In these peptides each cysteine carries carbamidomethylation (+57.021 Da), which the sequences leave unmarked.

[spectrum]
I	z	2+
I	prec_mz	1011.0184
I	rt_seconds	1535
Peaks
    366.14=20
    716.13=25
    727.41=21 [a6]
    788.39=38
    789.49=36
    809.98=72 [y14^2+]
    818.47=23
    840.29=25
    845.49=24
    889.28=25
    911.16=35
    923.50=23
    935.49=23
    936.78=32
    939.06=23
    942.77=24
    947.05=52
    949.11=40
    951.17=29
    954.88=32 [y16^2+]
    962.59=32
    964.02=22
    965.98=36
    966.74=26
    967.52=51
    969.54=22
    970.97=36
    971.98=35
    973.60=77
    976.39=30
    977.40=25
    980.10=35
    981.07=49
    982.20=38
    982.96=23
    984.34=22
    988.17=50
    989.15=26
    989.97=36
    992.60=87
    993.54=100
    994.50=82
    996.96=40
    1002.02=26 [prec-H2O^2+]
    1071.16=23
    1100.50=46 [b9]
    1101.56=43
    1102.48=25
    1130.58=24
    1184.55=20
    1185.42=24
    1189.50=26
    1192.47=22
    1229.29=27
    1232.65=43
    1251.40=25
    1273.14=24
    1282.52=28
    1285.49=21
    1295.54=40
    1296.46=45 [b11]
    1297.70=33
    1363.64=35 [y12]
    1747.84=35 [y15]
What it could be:
1) ICEVRPCGQPVYSSLKK, probability 0.90
Formula: C87H145N25O26S2 | Mass error: -0.6 ppm | Matched intensity: 14% | Cleavages seen: 6 of 16 | Protein: CCN family member 1 (Ccn1, P18406) | Taxon: Mus musculus | Neutral mass: 2020.022 Da | Order taken from the database: V4-R5, P6-Q9, P10-V11, Y12-K17

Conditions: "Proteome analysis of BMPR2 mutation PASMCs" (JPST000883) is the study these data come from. Sample organism: Mus musculus. Proteins were proteolysed with trypsin. The instrument used was Orbitrap Fusion ETD. Fragment m/z values are accurate only to about 0.5.